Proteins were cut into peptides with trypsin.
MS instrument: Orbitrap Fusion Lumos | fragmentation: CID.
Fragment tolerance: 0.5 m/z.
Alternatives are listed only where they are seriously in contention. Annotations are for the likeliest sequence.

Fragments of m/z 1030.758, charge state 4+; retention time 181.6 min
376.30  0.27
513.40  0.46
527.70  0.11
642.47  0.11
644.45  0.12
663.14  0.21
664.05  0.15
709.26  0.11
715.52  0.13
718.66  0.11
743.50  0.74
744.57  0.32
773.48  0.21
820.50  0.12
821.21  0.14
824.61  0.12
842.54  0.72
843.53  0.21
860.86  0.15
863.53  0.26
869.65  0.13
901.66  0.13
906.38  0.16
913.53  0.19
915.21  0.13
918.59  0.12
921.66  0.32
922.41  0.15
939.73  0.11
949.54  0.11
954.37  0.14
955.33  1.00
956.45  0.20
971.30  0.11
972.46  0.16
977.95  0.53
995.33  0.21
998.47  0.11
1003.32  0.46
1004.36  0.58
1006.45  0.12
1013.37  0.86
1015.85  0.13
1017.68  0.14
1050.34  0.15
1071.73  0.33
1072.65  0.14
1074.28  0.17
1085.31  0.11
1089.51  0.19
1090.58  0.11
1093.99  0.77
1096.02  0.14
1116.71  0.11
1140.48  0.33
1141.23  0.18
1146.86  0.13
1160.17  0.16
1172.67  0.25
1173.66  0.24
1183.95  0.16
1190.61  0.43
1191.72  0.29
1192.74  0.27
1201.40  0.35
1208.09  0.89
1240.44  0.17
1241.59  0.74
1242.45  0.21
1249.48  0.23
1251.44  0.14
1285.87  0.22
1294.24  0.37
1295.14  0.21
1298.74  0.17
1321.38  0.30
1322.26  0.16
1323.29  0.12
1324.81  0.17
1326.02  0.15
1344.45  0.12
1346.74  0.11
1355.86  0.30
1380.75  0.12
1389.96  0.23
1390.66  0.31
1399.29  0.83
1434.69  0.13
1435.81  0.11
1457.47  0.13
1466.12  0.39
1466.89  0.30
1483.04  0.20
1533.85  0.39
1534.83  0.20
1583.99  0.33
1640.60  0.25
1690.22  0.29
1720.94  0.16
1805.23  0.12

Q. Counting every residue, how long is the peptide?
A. 32 residues.

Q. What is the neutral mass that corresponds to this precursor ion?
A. 4119.003 Da, where the mass equals 4 times (m/z − 1.00728).

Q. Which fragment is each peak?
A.
  376.30 y1
  513.40 y2
  642.47 y3
  743.50 y4
  842.54 y5
  1324.81 y10
  820.50 y13++
  921.66 y15++
  1003.32 y16++
  1071.73 y17++
  1201.40 y20++
  1294.24 y21++
  1466.12 y24++
  977.95 y24+++
  644.45 b3
  773.48 b4
  901.66 b5
  1089.51 b7
  1190.61 b8
  1434.69 b10
  1533.85 b11
  1140.48 b17++
  1183.95 b18++
  1483.04 b24++
  663.14 y10++ or y16-H2O+++
  1172.67 y19++ or b8-H2O
  744.57 y4 isotope
  843.53 y5 isotope
  1090.58 b7 isotope
  1191.72 b8 isotope
  1435.81 b10 isotope
  1534.83 b11 isotope

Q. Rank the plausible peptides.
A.
* (+229.16)-DLWEQTSTPFVWGTTHYSDNNSPASNIVTEHK(+229.16) (99%)